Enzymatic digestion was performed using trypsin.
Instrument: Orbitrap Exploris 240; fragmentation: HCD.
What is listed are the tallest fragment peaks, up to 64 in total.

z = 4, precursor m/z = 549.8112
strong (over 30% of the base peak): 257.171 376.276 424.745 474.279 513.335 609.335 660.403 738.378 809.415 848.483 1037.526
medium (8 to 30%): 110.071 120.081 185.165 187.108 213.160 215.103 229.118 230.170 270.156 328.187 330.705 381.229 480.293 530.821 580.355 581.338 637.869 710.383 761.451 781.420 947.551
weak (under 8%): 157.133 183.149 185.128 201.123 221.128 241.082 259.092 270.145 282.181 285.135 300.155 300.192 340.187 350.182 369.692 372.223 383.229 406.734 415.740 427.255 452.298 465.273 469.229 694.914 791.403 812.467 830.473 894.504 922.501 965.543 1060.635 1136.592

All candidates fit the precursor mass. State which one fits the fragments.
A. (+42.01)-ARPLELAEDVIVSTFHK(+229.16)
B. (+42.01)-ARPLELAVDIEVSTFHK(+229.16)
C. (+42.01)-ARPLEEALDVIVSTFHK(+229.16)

C, (+42.01)-ARPLEEALDVIVSTFHK(+229.16).

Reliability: secure
Fragment annotation: imm(H) (110.07); imm(F) (120.08); internal-AL-CO (157.13); internal-AL (185.13); internal-VI-CO (185.17); internal-VS (187.11); internal-LD-CO (201.12); internal-VI (213.16); internal-DV (215.10); internal-LD (229.12); intact tag (230.17); internal-EE-H2O (241.08); y2^2+ (257.17); internal-EE (259.09); b2 (270.16); internal-IVS-H2O (282.18); internal-FH (285.14); internal-ALD (300.16); internal-IVS (300.19); internal-LDV (328.19); y3^2+ (330.71); internal-PLE (340.19); b3-NH3 (350.18); b6^2+ (369.69); y4-H2O^2+ (372.22); y1 (376.28); y4^2+ (381.23); y5-H2O^2+ (415.74); y5^2+ (424.75); internal-DVIV (427.26); a4 (452.30); y6-H2O^2+ (465.27); internal-PLEE (469.23); y6^2+ (474.28); b4 (480.29); y2 (513.34); y7^2+ (530.82); y8^2+ (580.36); a5 (581.34); b5 (609.34); y9^2+ (637.87); y3 (660.40); a6 (710.38); b6 (738.38); y4 (761.45); a7 (781.42); b7-H2O (791.40); b7 (809.42); y5-H2O (830.47); y5 (848.48); a8 (894.50); b8 (922.50); y6 (947.55); b9 (1037.53); y7 (1060.64); b10 (1136.59)